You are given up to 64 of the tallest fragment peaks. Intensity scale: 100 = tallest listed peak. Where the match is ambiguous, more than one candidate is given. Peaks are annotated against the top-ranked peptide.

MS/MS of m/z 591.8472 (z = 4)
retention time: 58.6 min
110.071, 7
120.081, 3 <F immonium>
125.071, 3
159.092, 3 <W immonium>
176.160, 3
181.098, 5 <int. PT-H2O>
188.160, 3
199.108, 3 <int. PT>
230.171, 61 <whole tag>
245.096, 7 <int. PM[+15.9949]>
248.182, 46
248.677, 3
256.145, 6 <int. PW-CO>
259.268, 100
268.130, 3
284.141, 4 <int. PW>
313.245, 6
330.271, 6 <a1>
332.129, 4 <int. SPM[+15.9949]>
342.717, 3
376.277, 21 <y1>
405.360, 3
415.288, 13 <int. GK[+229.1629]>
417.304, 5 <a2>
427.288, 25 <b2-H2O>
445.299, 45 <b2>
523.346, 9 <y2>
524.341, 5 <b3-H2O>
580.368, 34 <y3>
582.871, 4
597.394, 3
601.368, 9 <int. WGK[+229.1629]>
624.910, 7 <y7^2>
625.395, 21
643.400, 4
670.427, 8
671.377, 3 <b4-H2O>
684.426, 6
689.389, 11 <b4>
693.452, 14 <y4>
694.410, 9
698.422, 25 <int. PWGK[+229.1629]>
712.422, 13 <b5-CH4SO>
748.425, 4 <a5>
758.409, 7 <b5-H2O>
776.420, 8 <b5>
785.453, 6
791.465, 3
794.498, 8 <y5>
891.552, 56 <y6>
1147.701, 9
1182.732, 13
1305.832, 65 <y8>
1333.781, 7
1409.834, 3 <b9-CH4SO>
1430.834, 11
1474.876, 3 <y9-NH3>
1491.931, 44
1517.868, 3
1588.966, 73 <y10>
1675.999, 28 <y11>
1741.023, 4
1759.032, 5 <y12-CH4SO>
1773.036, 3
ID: [+229.1629]-KSPM[+15.9949]SPWGK[+229.1629]PTLGFK[+229.1629] - weak or K[+229.1629]SPM[+15.9949]SPWGK[+229.1629]PTLGFK[+229.1629] - weak
Same sequence; the site is what is uncertain.
Protein match: Large ribosomal subunit protein uL2 (rplB, P42919)

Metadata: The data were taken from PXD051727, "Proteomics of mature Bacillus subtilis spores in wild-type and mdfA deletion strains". Species: Bacillus subtilis PY79. The sample: strain: PY79; material: mature spores; extract: high pH reversed-phase peptide fraction; fraction: 8. Digestion: trypsin. Measured on Orbitrap Fusion.